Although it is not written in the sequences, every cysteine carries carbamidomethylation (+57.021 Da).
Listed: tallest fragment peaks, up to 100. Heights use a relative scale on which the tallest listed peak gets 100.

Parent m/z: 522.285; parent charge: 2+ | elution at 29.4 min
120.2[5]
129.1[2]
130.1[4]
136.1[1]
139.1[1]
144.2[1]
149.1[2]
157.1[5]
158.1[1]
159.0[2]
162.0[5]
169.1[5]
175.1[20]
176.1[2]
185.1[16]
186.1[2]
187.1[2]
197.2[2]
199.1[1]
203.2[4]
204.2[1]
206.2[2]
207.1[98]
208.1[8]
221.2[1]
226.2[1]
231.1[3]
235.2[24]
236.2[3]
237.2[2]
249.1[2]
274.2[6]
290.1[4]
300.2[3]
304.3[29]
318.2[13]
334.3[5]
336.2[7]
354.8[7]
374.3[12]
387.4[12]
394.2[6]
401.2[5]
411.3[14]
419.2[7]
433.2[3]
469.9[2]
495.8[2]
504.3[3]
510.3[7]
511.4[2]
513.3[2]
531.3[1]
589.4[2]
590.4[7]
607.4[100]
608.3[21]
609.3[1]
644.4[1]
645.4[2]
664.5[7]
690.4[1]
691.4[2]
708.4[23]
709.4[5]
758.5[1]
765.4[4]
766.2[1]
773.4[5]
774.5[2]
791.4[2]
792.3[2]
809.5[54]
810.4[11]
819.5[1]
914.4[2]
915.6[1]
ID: SFTTPVHVR
Match probability: 0.99
Close rivals: nothing close
PTMs: none
Explained intensity: 74%
Bond coverage: 7 of 8
Protein: Thioesterase (MSMEG_4698, A0R1C1)
Taxon: Mycolicibacterium smegmatis
Neutral mass: 1042.555 Da
Residues the ladder does not order: S1-F2
Identified fragments:
ion	m/z
Imm-F	120.2
y1-18	157.1
y1	175.1
a2	207.1
b2	235.2
y2	274.2
y5^2	304.3
b3-18	318.2
b3	336.2
y6^2	354.8
y3-17	394.2
y3	411.3
b4-18	419.2
y4	510.3
y4 M+1	511.4
y5-17	590.4
y5	607.4
y5 M+1	608.3
y6-17	691.4
y6	708.4
y6 M+1	709.4
y7	809.5
y7 M+1	810.4

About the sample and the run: Source organism: Mycolicibacterium smegmatis. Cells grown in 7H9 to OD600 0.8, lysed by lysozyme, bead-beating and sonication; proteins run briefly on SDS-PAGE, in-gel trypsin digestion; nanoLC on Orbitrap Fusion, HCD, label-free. Recorded for this sample: material: whole cells; medium: Middlebrook 7H9; time: mid-exponential phase (OD600 0.8); genotype: nagA deletion mutant. Enzyme: trypsin. Mass spectrometer: Orbitrap Fusion. Fragment masses are of low resolution, good to about 0.5 m/z.